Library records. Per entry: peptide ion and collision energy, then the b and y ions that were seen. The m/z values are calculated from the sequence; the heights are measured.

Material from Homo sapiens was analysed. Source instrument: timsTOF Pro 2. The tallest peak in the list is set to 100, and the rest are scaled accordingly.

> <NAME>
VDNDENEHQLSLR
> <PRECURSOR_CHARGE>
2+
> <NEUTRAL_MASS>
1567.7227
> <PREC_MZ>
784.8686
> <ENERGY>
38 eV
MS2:
288.203[83] y2
375.235[100] y3
444.173[52] b4
488.319[54] y4
573.215[42] b5
616.378[36] y5
687.258[30] b6
753.437[37] y6
816.301[46] b7
882.479[6] y7
953.360[51] b8
996.522[36] y8
1081.418[28] b9
1125.565[30] y9
1240.592[6] y10
1281.534[33] b11
1354.635[40] y11
1394.618[33] b12

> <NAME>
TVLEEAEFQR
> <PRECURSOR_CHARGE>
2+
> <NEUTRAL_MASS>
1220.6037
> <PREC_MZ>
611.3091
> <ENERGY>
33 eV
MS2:
303.178[40] y2
314.207[94] b3
450.246[27] y3
579.289[73] y4
643.330[43] b6
650.326[52] y5
779.368[40] y6
908.411[94] y7
1021.495[100] y8

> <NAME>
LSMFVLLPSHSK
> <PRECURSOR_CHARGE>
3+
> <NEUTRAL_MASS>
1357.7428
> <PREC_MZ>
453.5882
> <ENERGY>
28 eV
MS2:
458.236[49] y4
479.232[31] b4
555.289[100] y5
578.301[29] b5
668.373[59] y6
691.385[47] b6
781.457[25] y7
880.525[19] y8

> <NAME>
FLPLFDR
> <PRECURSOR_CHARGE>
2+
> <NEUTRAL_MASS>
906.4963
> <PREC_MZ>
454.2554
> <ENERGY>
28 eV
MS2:
261.160[48] b2
290.146[25] y2
358.213[37] b3
437.214[36] y3
550.298[71] y4
647.351[100] y5
760.435[11] y6

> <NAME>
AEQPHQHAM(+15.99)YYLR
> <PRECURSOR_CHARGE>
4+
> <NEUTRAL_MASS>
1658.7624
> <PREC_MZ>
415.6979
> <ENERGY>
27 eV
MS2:
288.203[94] y2
346.162[94] b6^2
414.691[93] b7^2
451.266[97] y3
614.330[79] y4
617.793[45] y9^2
666.319[100] y10^2
691.316[64] b6
730.349[48] y11^2
761.365[64] y5
832.402[81] y6
969.461[40] y7
1097.520[57] y8

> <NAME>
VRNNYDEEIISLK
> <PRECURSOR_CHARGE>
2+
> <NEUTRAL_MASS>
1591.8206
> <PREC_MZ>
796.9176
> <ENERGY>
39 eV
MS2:
347.229[32] y3
370.220[100] b3
460.313[33] y4
484.263[68] b4
573.397[30] y5
647.326[95] b5
702.440[81] y6
762.353[65] b6
831.482[72] y7
1020.438[51] b8
1133.522[38] b9
1246.606[70] b10
1333.638[13] b11

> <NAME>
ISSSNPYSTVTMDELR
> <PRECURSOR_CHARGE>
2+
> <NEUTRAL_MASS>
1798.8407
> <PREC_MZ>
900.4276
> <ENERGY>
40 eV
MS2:
375.187[40] b4
417.246[32] y3
489.230[100] b5
532.273[41] y4
586.283[38] b6
663.313[36] y5
749.346[22] b7
764.361[51] y6
836.378[19] b8
863.429[42] y7
937.426[55] b9
964.477[25] y8
1036.495[18] b10
1051.509[56] y9
1214.572[35] y10
1311.625[58] y11
1425.668[42] y12

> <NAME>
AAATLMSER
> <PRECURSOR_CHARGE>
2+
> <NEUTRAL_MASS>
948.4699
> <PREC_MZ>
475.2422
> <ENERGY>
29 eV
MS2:
214.119[24] b3
304.162[10] y2
315.166[5] b4
391.194[32] y3
428.250[5] b5
522.234[86] y4
559.291[5] b6
635.318[100] y5
736.366[90] y6
807.403[64] y7
878.440[27] y8

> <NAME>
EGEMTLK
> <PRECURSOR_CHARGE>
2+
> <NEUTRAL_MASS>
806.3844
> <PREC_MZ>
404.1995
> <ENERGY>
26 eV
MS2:
260.197[55] y2
361.245[51] y3
492.285[100] y4
621.328[46] y5
678.349[79] y6

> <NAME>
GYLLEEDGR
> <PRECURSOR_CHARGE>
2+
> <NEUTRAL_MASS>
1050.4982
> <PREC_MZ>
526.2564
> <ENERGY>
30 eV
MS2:
221.092[21] b2
232.140[21] y2
334.176[9] b3
347.167[20] y3
447.260[17] b4
476.210[22] y4
576.303[19] b5
605.253[100] y5
718.337[60] y6
831.421[23] y7

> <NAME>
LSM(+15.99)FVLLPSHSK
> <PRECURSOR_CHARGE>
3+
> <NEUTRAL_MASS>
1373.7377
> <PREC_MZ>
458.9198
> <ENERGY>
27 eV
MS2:
348.159[37] b3
371.204[74] y3
458.236[34] y4
495.227[55] b4
555.289[100] y5
594.296[54] b5
668.373[72] y6
707.380[28] b6
781.457[41] y7
880.525[16] y8
1027.594[50] y9

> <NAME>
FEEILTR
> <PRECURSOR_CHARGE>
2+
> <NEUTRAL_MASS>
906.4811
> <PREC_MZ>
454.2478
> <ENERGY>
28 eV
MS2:
276.167[11] y2
277.118[10] b2
389.251[21] y3
406.161[11] b3
502.335[58] y4
519.245[4] b4
631.377[100] y5
632.329[5] b5
760.420[67] y6

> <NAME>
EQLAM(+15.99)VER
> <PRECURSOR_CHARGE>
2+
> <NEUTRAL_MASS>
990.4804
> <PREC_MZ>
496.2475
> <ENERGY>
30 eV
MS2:
304.162[29] y2
403.230[46] y3
550.265[35] y4
621.302[100] y5
734.387[99] y6
862.445[24] y7

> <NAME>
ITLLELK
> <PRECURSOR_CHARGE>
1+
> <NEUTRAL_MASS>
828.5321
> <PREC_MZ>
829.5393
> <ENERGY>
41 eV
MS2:
215.139[26] b2
260.197[70] y2
328.223[70] b3
389.239[84] y3
441.307[79] b4
502.324[84] y4
570.350[100] b5
615.408[49] y5
683.434[93] b6